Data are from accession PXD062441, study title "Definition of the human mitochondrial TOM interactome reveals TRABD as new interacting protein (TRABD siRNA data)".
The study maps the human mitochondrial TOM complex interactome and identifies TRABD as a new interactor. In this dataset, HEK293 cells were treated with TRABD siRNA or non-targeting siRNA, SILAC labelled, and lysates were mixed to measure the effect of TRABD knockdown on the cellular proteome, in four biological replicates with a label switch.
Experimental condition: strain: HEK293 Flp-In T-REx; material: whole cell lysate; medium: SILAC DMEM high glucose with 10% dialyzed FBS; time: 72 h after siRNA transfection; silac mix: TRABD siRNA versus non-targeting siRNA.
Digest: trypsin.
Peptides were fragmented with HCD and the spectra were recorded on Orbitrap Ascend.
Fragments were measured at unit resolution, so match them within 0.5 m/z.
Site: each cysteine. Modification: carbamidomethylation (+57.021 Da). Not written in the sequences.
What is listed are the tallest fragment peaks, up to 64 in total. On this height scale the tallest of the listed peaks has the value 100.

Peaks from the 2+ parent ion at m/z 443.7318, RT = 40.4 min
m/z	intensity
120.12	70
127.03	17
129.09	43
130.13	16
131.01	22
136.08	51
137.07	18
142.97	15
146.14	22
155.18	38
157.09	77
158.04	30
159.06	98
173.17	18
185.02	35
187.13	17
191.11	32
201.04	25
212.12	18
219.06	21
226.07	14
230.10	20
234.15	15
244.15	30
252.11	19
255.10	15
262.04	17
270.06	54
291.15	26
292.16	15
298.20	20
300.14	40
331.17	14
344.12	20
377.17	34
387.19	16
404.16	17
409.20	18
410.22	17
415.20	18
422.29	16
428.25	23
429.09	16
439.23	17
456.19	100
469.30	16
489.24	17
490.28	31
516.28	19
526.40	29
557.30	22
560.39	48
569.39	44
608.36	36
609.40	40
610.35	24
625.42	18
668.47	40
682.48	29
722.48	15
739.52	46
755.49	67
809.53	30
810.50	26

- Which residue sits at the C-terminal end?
  K = lysine.

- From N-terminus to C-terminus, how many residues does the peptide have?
  Residues: 7.

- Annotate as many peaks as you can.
  155.18: y1 +K[Label:13C(6)15N(2)], 456.19: y3 +WD, 569.39: y4 +I, 668.47: y5 +V, 755.49: y6 +S, 219.06: b2 +MS, 439.23: y3-NH3, 201.04: b2-H2O, 300.14: b3-H2O, 191.11: a2, 159.06: immonium W

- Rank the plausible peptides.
  MSVIWDK[Label:13C(6)15N(2)]
Certainty: very strong, 99%

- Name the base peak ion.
  m/z 456.19 corresponds to y3, i.e. the last 3 residues (WDK), charge 1+.